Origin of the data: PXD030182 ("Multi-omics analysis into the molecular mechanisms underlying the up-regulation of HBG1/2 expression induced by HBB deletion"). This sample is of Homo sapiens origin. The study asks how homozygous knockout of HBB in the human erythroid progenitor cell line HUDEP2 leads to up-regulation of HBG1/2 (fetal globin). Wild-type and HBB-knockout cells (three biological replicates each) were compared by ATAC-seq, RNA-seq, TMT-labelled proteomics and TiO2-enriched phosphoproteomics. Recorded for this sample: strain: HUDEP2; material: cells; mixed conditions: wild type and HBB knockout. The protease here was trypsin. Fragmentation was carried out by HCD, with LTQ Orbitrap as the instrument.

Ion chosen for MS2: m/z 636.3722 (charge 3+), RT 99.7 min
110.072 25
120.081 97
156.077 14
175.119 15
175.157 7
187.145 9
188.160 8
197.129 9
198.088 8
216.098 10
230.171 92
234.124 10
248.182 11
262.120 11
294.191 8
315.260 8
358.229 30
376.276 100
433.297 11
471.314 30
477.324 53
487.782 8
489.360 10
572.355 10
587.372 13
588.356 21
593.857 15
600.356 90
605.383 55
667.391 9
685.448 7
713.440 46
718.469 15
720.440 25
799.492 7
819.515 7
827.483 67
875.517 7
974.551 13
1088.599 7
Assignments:
120.081 → imm F
198.088 → internal NT-H2O
216.098 → internal NT
230.171 → whole tag
234.124 → internal NF-CO
262.120 → internal NF
294.191 → y3-H2O++
358.229 → b1+
376.276 → y1+
471.314 → b2+
477.324 → y2+
572.355 → a3+
587.372 → y3-H2O+
588.356 → y3-NH3+
600.356 → b3+
605.383 → y3+
685.448 → a4+
713.440 → b4+
718.469 → y4+
799.492 → a5+
819.515 → y5+
827.483 → b5+
974.551 → b6+
1088.599 → b7+
Possible sequences:
* (tmt)-QLEINFNTLQTK(tmt)	0.99
Modified residues: a TMT 6/10/11-plex tag on the N-terminus and a TMT 6/10/11-plex tag on K12
Formula: C80[13C]8H145N19[15N]2O25
Calculated mass: 1906.0930 Da
Precursor error: +0.9 ppm
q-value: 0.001
Observed mass: 1906.095 Da
Cleavage: one end was not made by the enzyme